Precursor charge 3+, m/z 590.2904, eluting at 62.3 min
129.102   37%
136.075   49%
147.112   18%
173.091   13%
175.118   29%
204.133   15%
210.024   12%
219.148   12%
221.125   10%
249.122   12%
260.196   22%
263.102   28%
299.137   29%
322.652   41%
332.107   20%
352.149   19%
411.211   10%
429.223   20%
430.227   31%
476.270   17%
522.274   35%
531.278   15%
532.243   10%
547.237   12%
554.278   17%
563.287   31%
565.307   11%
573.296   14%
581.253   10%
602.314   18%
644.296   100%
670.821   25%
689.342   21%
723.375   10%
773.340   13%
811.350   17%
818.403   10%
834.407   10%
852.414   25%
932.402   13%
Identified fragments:
175.12  y1+
644.30  y6+
322.65  y6++
773.34  y7+
670.82  y12++
429.22  b3+
563.29  b9++
411.21  b3-H2O+
554.28  b9-H2O++
136.08  imm Y
Best hit: KYHPDINKEPGAEDR
Confidence: highly likely, 90%
Other contenders: none close
Molecular formula: C76H117N23O26 | Mass error: -2.6 ppm | Explained intensity: 39% | Precursor neutral mass: 1767.849 Da

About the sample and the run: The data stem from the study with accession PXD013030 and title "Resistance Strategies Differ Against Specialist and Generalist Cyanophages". Protein cleavage by trypsin. Peptides were fragmented with HCD and the spectra were recorded on Q Exactive.